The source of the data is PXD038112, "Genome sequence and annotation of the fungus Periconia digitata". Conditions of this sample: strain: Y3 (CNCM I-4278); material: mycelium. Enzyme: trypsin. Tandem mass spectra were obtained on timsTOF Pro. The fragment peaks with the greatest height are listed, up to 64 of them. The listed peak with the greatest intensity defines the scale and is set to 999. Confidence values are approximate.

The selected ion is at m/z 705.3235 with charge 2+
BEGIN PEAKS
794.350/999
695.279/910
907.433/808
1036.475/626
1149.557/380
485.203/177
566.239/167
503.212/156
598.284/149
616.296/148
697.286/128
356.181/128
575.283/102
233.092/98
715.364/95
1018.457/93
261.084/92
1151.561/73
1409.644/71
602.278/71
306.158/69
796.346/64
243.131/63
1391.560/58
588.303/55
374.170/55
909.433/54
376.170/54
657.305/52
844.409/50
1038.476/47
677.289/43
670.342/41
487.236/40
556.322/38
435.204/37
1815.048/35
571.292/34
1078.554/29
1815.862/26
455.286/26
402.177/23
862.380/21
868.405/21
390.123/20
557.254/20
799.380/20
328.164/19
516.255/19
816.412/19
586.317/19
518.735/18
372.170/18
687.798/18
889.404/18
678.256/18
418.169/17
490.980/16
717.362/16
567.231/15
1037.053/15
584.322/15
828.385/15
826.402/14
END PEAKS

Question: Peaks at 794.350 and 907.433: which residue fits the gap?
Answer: Difference 113.083, in line with leucine or isoleucine (L/I) (residue mass 113.084).

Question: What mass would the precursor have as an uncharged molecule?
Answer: It is 1408.632 Da, since (m/z − 1.00728) × 2 gives that value.

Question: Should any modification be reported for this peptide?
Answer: None to report.

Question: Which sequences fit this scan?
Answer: EMLELVEMEMR [near certain, 99%]

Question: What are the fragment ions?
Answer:
y6: 794.350
y5: 695.279
y7: 907.433
y8: 1036.475
y9: 1149.557
b4-H2O: 485.203
y4: 566.239
b4: 503.212
b5-H2O: 598.284
b5: 616.296
y9++: 575.283
a2: 233.092
b6: 715.364
y8-H2O: 1018.457
precursor: 1409.644
y2: 306.158
internal-LE: 243.131
a5: 588.303
b3: 374.170
b7: 844.409
y3: 435.204
internal-LELV: 455.286
a7: 816.412
y8++: 518.735
y5-NH3: 678.256
y3-NH3: 418.169
b7-H2O: 826.402

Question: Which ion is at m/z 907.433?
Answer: Identity of m/z 907.433: y7 - the last 7 residues (LVEMEMR), charge 1+.